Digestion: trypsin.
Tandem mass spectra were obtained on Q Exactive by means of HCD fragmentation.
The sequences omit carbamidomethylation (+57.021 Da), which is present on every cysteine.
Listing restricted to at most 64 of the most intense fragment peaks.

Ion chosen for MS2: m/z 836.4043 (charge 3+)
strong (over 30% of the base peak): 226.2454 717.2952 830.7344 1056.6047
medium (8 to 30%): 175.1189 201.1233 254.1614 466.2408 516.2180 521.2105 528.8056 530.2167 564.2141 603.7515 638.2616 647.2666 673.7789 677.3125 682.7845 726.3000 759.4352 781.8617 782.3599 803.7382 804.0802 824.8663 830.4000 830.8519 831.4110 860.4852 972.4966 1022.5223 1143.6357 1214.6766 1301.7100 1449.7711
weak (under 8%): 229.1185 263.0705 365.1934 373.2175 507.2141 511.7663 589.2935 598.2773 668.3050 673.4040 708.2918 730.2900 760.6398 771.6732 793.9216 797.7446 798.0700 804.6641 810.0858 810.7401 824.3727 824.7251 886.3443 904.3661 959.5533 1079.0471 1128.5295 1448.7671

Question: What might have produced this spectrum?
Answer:
- RPET[+79.9663]PSSSHFSASPVTSSSPLLR (98%)

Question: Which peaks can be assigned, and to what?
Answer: 175.1189 (y1) | 201.1233 (int(VT)) | 254.1614 (b2) | 365.1934 (b3-H2O) | 466.2408 (b4-H3PO4) | 521.2105 (b9-H2O^2) | 528.8056 (y10^2) | 530.2167 (b9^2) | 564.2141 (b4) | 598.2773 (b11-H3PO4^2) | 603.7515 (b10^2) | 638.2616 (b11-H2O^2) | 647.2666 (b11^2) | 673.7789 (b12-H2O^2) | 677.3125 (b13-H3PO4^2) | 682.7845 (b12^2) | 717.2952 (b13-H2O^2) | 726.3000 (b13^2) | 730.2900 (b6-H2O) | 759.4352 (y7) | 803.7382 (precursor-H3PO4^3) | 830.4000 (precursor-H2O^3) | 830.7344 (precursor-NH3^3) | 860.4852 (y8) | 959.5533 (y9) | 972.4966 (y19^2) | 1056.6047 (y10) | 1143.6357 (y11) | 1214.6766 (y12) | 1301.7100 (y13) | 1448.7671 (y14)

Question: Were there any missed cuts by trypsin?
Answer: No.